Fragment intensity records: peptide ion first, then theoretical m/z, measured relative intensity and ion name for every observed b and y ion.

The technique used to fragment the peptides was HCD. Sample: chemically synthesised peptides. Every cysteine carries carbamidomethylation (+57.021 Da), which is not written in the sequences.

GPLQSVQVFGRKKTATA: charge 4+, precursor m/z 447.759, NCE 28
155.0815 ... 0.090 <b2+>
191.1026 ... 0.030 <y2+>
268.1656 ... 0.060 <b3+>
278.1715 ... 0.030 <y8+++>
360.2171 ... 0.020 <y10+++>
396.2242 ... 0.120 <b4+>
402.9033 ... 0.030 <y11+++>
416.7536 ... 0.060 <y8++>
435.9261 ... 0.010 <y12+++>
464.9368 ... 0.020 <y13+++>
483.2562 ... 0.230 <b5+>
490.2878 ... 0.480 <y9++>
491.2824 ... 0.060 <y5+>
507.6230 ... 0.010 <y14+++>
533.3106 ... 0.020 <b15+++>
539.8220 ... 0.820 <y10++>
545.3176 ... 0.040 <y15+++>
582.3246 ... 0.090 <b6+>
603.8513 ... 1.000 <y11++>
653.3855 ... 0.050 <y12++>
696.9016 ... 0.120 <y13++>
710.3832 ... 0.040 <b7+>
760.9308 ... 0.020 <y14++>
832.4999 ... 0.010 <y8+>
979.5684 ... 0.020 <y9+>

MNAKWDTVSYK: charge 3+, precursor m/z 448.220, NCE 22
147.1128 ... 0.040 <y1+>
246.0907 ... 0.080 <b2+>
248.6419 ... 0.020 <y4++>
373.6682 ... 0.020 <b6++>
397.2082 ... 0.140 <y3+>
424.1920 ... 0.030 <b7++>
496.2766 ... 0.070 <y4+>
513.7664 ... 0.070 <y8++>
549.2849 ... 0.340 <y9++>
597.3243 ... 0.110 <y5+>
606.3064 ... 1.000 <y10++>
712.3512 ... 0.050 <y6+>
847.3767 ... 0.030 <b7+>
898.4305 ... 0.130 <y7+>

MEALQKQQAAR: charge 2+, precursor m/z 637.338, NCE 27
175.1190 ... 0.120 <y1+>
246.1561 ... 0.080 <y2+>
261.0904 ... 0.350 <b2+>
317.1932 ... 0.090 <y3+>
332.1275 ... 0.680 <b3+>
351.2063 ... 0.020 <y6++>
415.2356 ... 0.070 <y7++>
445.2115 ... 0.110 <b4+>
445.2518 ... 0.110 <y4+>
471.7776 ... 0.240 <y8++>
507.2962 ... 1.000 <y9++>
571.8174 ... 0.250 <y10++>
573.3104 ... 0.470 <y5+>
701.4053 ... 0.600 <y6+>
829.4639 ... 0.700 <y7+>
942.5479 ... 0.250 <y8+>
957.4822 ... 0.040 <b8+>
1013.5851 ... 0.270 <y9+>
1028.5193 ... 0.030 <b9+>
1099.5564 ... 0.040 <b10+>
1142.6277 ... 0.040 <y10+>

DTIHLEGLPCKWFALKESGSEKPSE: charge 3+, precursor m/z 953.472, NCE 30
148.0604 ... 0.077 <y1+>
217.0819 ... 0.077 <b2+>
235.0925 ... 0.115 <y2+>
332.1452 ... 1.000 <y3+>
460.2402 ... 0.154 <y4+>
467.2249 ... 0.461 <b4+>
580.3090 ... 0.308 <b5+>
709.3515 ... 0.269 <b6+>
725.8610 ... 0.077 <b12++>
733.3363 ... 0.077 <y7+>
766.3730 ... 0.231 <b7+>
820.3683 ... 0.115 <y8+>
834.9138 ... 0.077 <b14++>
879.4570 ... 0.654 <b8+>
891.4558 ... 0.038 <b15++>
949.4109 ... 0.154 <y9+>
955.5033 ... 0.077 <b16++>
990.4802 ... 0.308 <y17++>
1063.5406 ... 0.077 <b18++>
1075.5330 ... 0.192 <y19++>
1077.5059 ... 0.154 <y10+>
1135.5674 ... 0.038 <b20++>
1136.5405 ... 0.038 <b10+>
1140.0543 ... 0.192 <y20++>
1190.5900 ... 0.115 <y11+>
1196.5963 ... 0.192 <y21++>
1200.0886 ... 0.077 <b21++>
1261.6271 ... 0.115 <y12+>
1264.1361 ... 0.231 <b22++>
1264.6354 ... 0.269 <b11+>
1265.1257 ... 0.154 <y22++>